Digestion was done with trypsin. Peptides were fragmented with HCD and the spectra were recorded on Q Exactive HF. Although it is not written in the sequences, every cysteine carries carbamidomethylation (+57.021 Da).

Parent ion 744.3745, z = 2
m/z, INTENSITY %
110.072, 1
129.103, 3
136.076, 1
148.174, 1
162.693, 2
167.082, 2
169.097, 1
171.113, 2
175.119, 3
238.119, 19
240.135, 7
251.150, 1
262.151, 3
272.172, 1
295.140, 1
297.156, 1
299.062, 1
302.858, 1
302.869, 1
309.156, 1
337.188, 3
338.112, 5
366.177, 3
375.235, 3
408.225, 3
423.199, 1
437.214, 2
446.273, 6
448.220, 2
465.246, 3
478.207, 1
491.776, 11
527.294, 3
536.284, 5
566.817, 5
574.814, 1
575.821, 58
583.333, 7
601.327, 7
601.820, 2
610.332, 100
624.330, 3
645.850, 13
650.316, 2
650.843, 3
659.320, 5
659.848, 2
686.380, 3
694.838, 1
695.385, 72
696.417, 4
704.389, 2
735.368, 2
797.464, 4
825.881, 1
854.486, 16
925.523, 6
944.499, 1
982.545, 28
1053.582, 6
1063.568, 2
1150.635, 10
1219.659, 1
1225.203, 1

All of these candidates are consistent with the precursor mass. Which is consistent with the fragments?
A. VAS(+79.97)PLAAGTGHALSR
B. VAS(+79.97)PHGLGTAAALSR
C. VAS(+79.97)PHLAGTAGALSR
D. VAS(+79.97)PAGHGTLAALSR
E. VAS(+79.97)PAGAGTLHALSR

E, which is VAS(+79.97)PAGAGTLHALSR. Counting the matched b and y ions gives 13 for A, 12 for B, 12 for C, 15 for D and 19 for E.

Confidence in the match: very high, 99%
Fragment assignments:
ion	m/z
imm H	110.072
int PA	169.097
b2	171.113
y1	175.119
b3-H3PO4	240.135
int LH	251.150
y2	262.151
int PAGA	297.156
b4-H3PO4	337.188
b3	338.112
y3	375.235
b5-H3PO4	408.225
y4	446.273
b6-H3PO4	465.246
y10(2+)	491.776
y11(2+)	527.294
b7-H3PO4	536.284
y12-H2O(2+)	566.817
y12(2+)	575.821
y5	583.333
y13-H3PO4(2+)	610.332
y14-H3PO4(2+)	645.850
y13-H2O(2+)	650.316
y13(2+)	659.320
y14(2+)	694.838
prec-H3PO4(2+)	695.385
y6	696.417
prec-H2O(2+)	735.368
y7	797.464
y8	854.486
y9	925.523
b11-H3PO4	944.499
y10	982.545
y11	1053.582
y12	1150.635
y13-H3PO4	1219.659